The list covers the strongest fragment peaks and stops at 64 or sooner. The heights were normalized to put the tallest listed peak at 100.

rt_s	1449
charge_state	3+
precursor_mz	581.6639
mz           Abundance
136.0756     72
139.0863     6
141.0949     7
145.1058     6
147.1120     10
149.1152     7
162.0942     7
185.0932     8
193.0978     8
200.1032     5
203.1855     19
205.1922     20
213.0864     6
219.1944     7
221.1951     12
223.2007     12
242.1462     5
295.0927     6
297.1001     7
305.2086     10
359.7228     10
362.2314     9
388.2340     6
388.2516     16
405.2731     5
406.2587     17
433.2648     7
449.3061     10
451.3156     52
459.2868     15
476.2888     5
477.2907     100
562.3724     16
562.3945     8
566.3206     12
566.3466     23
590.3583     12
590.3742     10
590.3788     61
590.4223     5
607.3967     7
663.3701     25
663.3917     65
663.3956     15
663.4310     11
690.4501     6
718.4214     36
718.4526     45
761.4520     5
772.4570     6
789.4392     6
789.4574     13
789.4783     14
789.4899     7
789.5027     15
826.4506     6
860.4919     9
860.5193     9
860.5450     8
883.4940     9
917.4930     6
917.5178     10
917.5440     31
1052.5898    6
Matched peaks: y1 +K(+304.21) = 451.3156, y2 +D = 566.3466, y3 +P = 663.3956, y4 +Y = 826.4506, y5 +G = 883.4940, b1 +(+304.21)-T = 406.2587, b2 +A = 477.2907, b3 +I = 590.3788, b4 +Q = 718.4526, b5 +A = 789.4783, b6 +A = 860.5193, b7 +G = 917.5440, b2-H2O = 459.2868, b5-NH3 = 772.4570, a2 = 449.3061, a3 = 562.3945, int(PD-CO) = 185.0932, int(QA) = 200.1032, int(PD) = 213.0864, Imm-Y = 136.0756
Top candidate: (+304.21)-TAIQAAGYPDK(+304.21) - confident
Formula: C64[13C]14H127N19[15N]2O23 | Calculated monoisotopic mass: 1741.9824 Da | Precursor mass error: -7.2 ppm | Explained intensity: 51% | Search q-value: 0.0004 | Source protein: Beta-enolase (ENO3, A0ABI7ZTA7) | Location: 235-245 | Taxon: Felis catus | Measured neutral mass: 1741.970 Da | Order not fixed by the main ion series: none

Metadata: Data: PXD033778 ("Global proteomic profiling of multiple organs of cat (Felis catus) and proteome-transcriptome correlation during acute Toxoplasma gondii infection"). The sample under study is from Felis catus. Experimental condition: time: 7 days post-infection. The digestion used trypsin. Spectra from TripleTOF 5600.